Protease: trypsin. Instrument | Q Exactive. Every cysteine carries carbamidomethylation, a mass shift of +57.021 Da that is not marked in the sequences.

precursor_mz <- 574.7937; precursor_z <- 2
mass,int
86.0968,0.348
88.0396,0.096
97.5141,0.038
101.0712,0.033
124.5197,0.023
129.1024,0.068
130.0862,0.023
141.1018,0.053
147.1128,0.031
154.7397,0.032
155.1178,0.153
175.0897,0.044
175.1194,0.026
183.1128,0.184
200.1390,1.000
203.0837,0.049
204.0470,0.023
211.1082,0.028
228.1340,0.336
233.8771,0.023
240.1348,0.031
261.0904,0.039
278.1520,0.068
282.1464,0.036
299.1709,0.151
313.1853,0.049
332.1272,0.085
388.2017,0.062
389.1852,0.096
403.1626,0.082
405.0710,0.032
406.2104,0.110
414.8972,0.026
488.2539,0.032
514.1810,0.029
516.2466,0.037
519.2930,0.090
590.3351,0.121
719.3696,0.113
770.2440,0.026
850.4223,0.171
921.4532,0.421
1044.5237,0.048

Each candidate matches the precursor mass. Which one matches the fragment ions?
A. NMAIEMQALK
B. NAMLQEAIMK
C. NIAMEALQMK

NIAMEALQMK, labeled C.

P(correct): 0.99
Fragment matches: 200.1390 -> a2; 921.4532 -> y8; 86.0968 -> immonium L/I; 228.1340 -> b2; 850.4223 -> y7; 299.1709 -> b3; 590.3351 -> y5; 719.3696 -> y6; 406.2104 -> y3; 389.1852 -> y3-NH3; 519.2930 -> y4; 332.1272 -> int. AME; 403.1626 -> int. AMEA; 129.1024 -> y1-H2O; 278.1520 -> y2; 388.2017 -> y3-H2O; 313.1853 -> int. ALQ; 203.0837 -> int. AM; 175.0897 -> int. AM-CO; 261.0904 -> int. ME; 282.1464 -> b3-NH3; 101.0712 -> immonium Q; 147.1128 -> y1; 211.1082 -> b2-NH3; 130.0862 -> y1-NH3